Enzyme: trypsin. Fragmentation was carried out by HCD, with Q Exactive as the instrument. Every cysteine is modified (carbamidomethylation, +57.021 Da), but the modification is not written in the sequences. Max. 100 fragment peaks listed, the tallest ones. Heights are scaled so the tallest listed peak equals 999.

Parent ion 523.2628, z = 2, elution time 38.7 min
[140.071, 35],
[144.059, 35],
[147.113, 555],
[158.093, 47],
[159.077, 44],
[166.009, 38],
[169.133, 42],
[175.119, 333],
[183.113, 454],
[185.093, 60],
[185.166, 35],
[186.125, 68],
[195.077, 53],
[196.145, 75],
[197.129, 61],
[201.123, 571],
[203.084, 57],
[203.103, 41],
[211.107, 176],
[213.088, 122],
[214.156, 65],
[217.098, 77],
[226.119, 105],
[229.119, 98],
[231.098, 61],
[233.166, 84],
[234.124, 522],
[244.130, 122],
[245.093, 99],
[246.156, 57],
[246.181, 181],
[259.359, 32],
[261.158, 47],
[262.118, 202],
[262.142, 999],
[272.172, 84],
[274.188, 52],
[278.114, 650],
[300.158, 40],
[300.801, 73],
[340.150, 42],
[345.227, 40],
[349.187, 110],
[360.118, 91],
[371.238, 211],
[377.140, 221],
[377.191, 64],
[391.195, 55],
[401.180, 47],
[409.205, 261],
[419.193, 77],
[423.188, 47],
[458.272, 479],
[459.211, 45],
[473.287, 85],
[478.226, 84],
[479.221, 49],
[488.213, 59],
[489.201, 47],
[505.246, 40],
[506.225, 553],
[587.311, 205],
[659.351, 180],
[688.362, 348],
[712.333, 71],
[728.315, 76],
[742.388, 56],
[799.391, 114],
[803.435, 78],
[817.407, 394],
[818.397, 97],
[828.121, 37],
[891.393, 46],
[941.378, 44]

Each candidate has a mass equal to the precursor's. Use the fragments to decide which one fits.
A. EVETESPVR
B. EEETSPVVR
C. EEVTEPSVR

The answer is EVETESPVR, option A. Matched ions (b and y): 10 for A, 2 for B and 6 for C.

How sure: high
Peak identities: [(158.093, "y1-NH3"), (175.119, "y1"), (201.123, "a2"), (211.107, "b2-H2O"), (229.119, "b2"), (274.188, "y2"), (340.150, "b3-H2O"), (371.238, "y3"), (409.205, "y7^2+"), (458.272, "y4"), (459.211, "b4"), (587.311, "y5"), (688.362, "y6"), (799.391, "y7-H2O"), (817.407, "y7")]